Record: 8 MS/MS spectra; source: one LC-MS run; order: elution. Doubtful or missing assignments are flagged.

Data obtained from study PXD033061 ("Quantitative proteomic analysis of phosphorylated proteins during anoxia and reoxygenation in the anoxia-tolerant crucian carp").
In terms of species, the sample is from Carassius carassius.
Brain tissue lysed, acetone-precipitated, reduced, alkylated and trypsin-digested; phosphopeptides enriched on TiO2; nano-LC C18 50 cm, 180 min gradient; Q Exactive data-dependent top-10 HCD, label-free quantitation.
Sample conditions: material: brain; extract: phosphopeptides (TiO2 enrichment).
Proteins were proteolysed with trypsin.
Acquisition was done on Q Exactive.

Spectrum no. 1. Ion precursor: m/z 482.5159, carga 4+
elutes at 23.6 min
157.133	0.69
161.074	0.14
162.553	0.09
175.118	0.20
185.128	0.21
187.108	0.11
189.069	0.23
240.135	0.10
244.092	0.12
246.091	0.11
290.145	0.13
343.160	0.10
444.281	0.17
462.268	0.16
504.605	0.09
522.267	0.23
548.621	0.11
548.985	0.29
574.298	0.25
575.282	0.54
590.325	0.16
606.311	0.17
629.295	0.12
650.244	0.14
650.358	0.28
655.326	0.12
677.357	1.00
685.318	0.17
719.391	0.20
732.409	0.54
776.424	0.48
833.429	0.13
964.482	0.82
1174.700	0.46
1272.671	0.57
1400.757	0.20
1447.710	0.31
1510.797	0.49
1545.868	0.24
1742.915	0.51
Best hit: ALVDQKPSVIKHS[+79.9663]PTVK, probability 80% or ALVDQKPS[+79.9663]VIKHSPTVK, probability 5%
Source protein: MAP kinase-activating death domain protein (madd, A0A6P6PR78)
Ions assigned (top candidate):
- 157.133: a2
- 185.128: b2
- 343.160: internal-VDQ
- 444.281: y4
- 548.621: y14+++
- 650.358: y6-H3PO4
- 1174.700: y11-H3PO4
- 1272.671: y11
- 1400.757: y12
- 1545.868: y14-H3PO4
- 1742.915: y15

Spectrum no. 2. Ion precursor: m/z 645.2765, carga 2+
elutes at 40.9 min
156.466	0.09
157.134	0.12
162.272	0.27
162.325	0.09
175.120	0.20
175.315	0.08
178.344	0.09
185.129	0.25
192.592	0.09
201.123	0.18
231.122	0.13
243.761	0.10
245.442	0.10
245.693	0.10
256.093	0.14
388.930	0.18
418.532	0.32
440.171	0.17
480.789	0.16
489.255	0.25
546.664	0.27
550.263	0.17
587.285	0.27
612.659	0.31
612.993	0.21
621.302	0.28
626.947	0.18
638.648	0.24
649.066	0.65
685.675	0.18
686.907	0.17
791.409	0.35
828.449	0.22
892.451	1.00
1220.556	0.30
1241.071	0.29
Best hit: S[+79.9663]TETGLAVEM[+15.9949]R, probability 40% or S[+79.9663]TETGIAVEM[+15.9949]R, probability 40% or ST[+79.9663]ETGLAVEM[+15.9949]R, probability 15%
Ions assigned (top candidate):
- 175.120: y1
- 550.263: y4
- 621.302: y5
- 791.409: y7
- 892.451: y8

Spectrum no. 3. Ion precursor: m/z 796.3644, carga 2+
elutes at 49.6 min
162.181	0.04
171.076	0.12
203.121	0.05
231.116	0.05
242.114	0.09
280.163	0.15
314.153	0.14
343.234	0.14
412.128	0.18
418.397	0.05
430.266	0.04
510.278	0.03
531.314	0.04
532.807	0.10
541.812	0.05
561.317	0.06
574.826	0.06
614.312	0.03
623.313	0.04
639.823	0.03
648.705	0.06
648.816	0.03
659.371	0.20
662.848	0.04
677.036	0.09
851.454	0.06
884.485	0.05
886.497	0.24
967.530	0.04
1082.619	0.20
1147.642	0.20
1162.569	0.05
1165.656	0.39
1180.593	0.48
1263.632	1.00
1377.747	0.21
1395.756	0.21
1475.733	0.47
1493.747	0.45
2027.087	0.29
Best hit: VMT[+79.9663]PVTS[+79.9663]GKTSPVK, probability 60% or VMT[+79.9663]PVT[+79.9663]SGKTSPVK, probability 30%
Ions assigned (top candidate):
- 203.121: a2
- 231.116: b2
- 314.153: b3-H3PO4
- 343.234: y3
- 412.128: b3
- 430.266: y4
- 510.278: b5-H3PO4
- 531.314: y5
- 541.812: y11-H3PO4++
- 886.497: y9-H3PO4
- 1082.619: y11-H3PO4
- 1180.593: y11
- 1263.632: y12-H3PO4

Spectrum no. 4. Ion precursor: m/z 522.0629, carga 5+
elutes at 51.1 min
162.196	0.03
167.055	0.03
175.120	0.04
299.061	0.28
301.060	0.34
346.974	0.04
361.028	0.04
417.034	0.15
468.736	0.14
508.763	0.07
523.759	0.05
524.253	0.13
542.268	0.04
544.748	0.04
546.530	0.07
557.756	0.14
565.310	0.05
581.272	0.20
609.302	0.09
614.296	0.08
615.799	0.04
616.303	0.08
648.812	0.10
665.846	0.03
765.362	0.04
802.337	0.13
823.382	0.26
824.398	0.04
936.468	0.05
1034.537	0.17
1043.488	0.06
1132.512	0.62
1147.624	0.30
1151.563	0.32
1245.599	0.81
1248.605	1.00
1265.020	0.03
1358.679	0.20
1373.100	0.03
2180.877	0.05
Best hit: RSS[+79.9663]ALVAHTELLPSQLGSHETHR, probability 45% or RS[+79.9663]SALVAHTELLPSQLGSHETHR, probability 40%
Ions assigned (top candidate):
- 175.120: y1
- 468.736: y8++
- 523.759: y9-H2O++
- 524.253: y4-H2O
- 542.268: y4
- 557.756: b10-H2O++
- 614.296: b11-H2O++
- 615.799: y11-H2O++
- 616.303: y11-NH3++
- 765.362: b7
- 823.382: y7
- 936.468: y8
- 1034.537: b10-H3PO4
- 1132.512: b10
- 1147.624: b11-H3PO4
- 1151.563: y10
- 1245.599: b11
- 1248.605: y11
- 1358.679: b12

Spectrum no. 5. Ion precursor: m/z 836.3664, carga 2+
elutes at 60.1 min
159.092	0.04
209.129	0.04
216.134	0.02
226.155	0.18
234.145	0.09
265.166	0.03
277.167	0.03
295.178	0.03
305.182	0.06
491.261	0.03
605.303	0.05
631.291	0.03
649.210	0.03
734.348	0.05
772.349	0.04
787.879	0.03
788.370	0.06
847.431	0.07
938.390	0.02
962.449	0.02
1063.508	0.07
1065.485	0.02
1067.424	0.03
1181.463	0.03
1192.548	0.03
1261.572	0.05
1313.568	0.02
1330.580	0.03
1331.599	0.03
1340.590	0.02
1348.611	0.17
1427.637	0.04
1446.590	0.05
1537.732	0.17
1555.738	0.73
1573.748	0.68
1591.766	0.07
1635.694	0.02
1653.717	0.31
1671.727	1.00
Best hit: KPSS[+79.9663]ETDIENWASK, probability 85% or KPS[+79.9663]SETDIENWASK, probability 10%
Modifications: phosphorylation on S4; Bond coverage: 10 of 13; Source protein: Rho GTPase-activating protein 39 (arhgap39, A0A6P6RKM4)
Ions assigned (top candidate):
- 159.092: Imm-W
- 209.129: b2-NH3
- 216.134: y2-H2O
- 226.155: b2
- 234.145: y2
- 295.178: b3-H2O
- 305.182: y3
- 491.261: y4
- 605.303: y5
- 631.291: y11-H3PO4++
- 734.348: y6
- 847.431: y7
- 938.390: b8
- 962.449: y8
- 1063.508: y9
- 1067.424: b9
- 1181.463: b10
- 1192.548: y10
- 1261.572: y11-H3PO4
- 1348.611: y12-H3PO4
- 1427.637: b13-H3PO4
- 1446.590: y12
- 1671.727: prec

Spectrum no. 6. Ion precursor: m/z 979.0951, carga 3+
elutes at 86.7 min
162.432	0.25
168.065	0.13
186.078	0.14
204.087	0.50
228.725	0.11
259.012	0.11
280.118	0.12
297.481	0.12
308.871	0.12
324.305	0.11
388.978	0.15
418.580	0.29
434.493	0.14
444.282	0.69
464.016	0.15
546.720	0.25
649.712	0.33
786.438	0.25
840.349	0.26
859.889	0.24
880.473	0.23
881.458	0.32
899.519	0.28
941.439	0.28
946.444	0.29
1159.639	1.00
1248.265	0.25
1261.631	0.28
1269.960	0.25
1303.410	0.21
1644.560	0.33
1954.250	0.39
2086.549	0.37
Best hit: KKQGSIDSDMEDS[+79.9663]DC[+57.0215]PYIENVPSIK, probability 20% or KKQGS[+79.9663]IDSDMEDSDC[+57.0215]PYIENVPSIK, probability 20% or KKQGSIDS[+79.9663]DMEDSDC[+57.0215]PYIENVPSIK, probability 20% or something unlisted, probability 40%
Ions assigned (top candidate):
- 444.282: y4
- 786.438: y7
- 899.519: y8
- 946.444: prec-H3PO4+++
- 1159.639: y10

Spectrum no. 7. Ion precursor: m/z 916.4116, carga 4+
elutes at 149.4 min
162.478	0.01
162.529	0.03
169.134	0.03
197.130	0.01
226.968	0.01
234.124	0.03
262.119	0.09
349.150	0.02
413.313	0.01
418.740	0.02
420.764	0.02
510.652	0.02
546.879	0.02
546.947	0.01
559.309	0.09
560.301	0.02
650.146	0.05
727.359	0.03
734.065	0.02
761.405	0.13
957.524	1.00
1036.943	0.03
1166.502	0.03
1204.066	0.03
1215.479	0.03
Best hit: NFSPLATDIMSHTC[+57.0215]GSLDES[+79.9663]ADYLPVTTPSVEK, probability 15% or NFSPLATDIMS[+79.9663]HTC[+57.0215]GSLDESADYLPVTTPSVEK, probability 15% or NFSPLATDIMSHTC[+57.0215]GS[+79.9663]LDESADYLPVTTPSVEK, probability 15% or NFSPLAT[+79.9663]DIMSHTC[+57.0215]GSLDESADYLPVTTPSVEK, probability 5% or something unlisted, probability 50%
Ions assigned (top candidate):
- 169.134: internal-PV-CO
- 197.130: internal-PV
- 234.124: a2
- 262.119: b2
- 349.150: b3
- 559.309: y5
- 761.405: y7
- 957.524: y9
- 1166.502: b22-H3PO4++
- 1215.479: b22++

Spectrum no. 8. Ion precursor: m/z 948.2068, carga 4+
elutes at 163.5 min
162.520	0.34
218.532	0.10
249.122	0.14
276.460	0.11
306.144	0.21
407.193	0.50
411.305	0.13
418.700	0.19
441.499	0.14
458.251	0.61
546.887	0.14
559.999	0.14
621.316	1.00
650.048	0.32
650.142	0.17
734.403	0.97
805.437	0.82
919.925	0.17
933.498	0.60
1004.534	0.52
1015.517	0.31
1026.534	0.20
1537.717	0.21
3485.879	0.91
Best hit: SAFTPATLSGSS[+79.9663]PS[+79.9663]PVLGQGEKVEGLQAQALYPWR, probability 35% or SAFTPATLS[+79.9663]GSSPS[+79.9663]PVLGQGEKVEGLQAQALYPWR, probability 10% or SAFTPATLS[+79.9663]GSS[+79.9663]PSPVLGQGEKVEGLQAQALYPWR, probability 10% or SAFTPATLSGS[+79.9663]SPS[+79.9663]PVLGQGEKVEGLQAQALYPWR, probability 10% or something unlisted, probability 35%
Ions assigned (top candidate):
- 249.122: internal-FT
- 306.144: b3
- 407.193: b4
- 458.251: y3
- 621.316: y4
- 734.403: y5
- 805.437: y6
- 933.498: y7
- 1004.534: y8
- 1015.517: y18++